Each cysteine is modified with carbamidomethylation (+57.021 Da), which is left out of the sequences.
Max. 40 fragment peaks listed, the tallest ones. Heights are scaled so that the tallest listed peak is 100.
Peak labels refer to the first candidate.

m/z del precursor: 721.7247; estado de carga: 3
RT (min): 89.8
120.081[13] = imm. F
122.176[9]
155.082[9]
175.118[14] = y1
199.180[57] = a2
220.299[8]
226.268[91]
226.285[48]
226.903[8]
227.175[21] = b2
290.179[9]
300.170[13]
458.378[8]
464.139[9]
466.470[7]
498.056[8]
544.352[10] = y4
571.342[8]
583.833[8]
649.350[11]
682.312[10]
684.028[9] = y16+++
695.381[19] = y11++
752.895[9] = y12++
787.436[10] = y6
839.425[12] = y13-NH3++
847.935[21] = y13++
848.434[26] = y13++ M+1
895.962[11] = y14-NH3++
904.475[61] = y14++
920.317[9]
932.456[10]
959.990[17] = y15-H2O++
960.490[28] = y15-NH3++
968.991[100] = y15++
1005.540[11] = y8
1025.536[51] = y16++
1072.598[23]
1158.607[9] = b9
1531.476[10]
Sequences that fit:
1. ILELW(+3.99)DRLDAFNEQLKR, 0.90
Modifications: oxidation to kynurenine on W5 | Elemental formula: C97H155N27O29 | Backbone bonds with an ion: 10 of 16 | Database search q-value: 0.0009

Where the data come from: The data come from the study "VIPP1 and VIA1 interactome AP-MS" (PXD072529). Species listed for the study: Synechocystis sp. PCC 6803 and Chlamydomonas reinhardtii. Recorded for this sample: extract: co-immunoprecipitation eluate, in-gel trypsin digest. The proteins were cleaved with trypsin. Fragmentation type: HCD.